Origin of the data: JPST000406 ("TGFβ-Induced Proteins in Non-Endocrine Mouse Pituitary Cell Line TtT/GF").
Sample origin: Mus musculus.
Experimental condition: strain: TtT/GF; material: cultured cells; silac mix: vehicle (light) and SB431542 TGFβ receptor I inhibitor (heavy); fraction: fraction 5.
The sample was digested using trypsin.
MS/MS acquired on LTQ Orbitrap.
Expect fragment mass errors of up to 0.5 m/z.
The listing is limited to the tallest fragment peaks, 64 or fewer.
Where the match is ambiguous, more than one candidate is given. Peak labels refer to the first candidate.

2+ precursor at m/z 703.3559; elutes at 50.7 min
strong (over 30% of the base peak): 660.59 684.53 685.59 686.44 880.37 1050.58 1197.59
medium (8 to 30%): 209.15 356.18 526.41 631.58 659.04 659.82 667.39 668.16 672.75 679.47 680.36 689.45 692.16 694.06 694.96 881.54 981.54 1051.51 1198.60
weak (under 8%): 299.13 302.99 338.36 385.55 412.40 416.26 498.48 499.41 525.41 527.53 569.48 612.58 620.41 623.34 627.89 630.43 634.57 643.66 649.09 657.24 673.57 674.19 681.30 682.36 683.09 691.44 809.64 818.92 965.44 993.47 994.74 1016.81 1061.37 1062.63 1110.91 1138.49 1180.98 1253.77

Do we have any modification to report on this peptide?
Yes. Modification list: a heavy SILAC label on K13.

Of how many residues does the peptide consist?
The peptide is 13 residues long.

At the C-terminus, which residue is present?
K, that is, lysine.

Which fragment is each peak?
880.37 -> y8 | 993.47 -> y9 | 1050.58 -> y10 | 1197.59 -> y11 | 668.16 -> y12^2 | 209.15 -> b2 | 356.18 -> b3 | 526.41 -> b5 | 623.34 -> b6 | 809.64 -> b8 | 1138.49 -> b11 | 1253.77 -> b12 | 679.47 -> y6-NH3 | 659.04 -> y12-H2O^2 | 338.36 -> b3-H2O | 682.36 -> a7 | 981.54 -> a10 | 527.53 -> b5 13C | 881.54 -> y8 13C | 1051.51 -> y10 13C | 1198.60 -> y11 13C

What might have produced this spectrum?
1) AHFGLPSVEAEDK(+6) (prob. 99%)